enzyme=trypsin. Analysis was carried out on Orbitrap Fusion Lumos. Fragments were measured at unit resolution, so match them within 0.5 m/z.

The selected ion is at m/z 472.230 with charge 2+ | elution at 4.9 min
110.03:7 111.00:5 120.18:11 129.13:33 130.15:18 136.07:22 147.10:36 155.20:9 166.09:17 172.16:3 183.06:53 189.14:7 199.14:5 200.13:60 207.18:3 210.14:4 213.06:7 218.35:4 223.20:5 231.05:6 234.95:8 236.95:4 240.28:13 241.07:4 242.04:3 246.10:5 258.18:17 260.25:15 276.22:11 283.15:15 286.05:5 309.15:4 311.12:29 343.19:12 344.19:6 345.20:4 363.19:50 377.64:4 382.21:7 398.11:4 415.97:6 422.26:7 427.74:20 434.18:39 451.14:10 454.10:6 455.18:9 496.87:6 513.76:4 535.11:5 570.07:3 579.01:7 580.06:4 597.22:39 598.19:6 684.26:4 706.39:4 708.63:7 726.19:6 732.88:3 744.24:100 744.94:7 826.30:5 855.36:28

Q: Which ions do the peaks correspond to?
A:
147.10 → y1 +K
276.22 → y2 +E
363.19 → y3 +S
434.18 → y4 +A
597.22 → y5 +Y
744.24 → y6 +F
200.13 → b2 +AQ
129.13 → y1-H2O
258.18 → y2-H2O
855.36 → y7-NH3
427.74 → y7-H2O^2
183.06 → b2-NH3
172.16 → a2
120.18 → imm(F)
136.07 → imm(Y)
598.19 → y5 13C

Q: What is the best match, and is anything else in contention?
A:
1. AQFYASEK (firm, 99%)

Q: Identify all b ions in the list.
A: b2.

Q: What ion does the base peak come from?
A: Ion: y6. m/z: 744.24. Corresponds to the last 6 residues (FYASEK), charge 1+.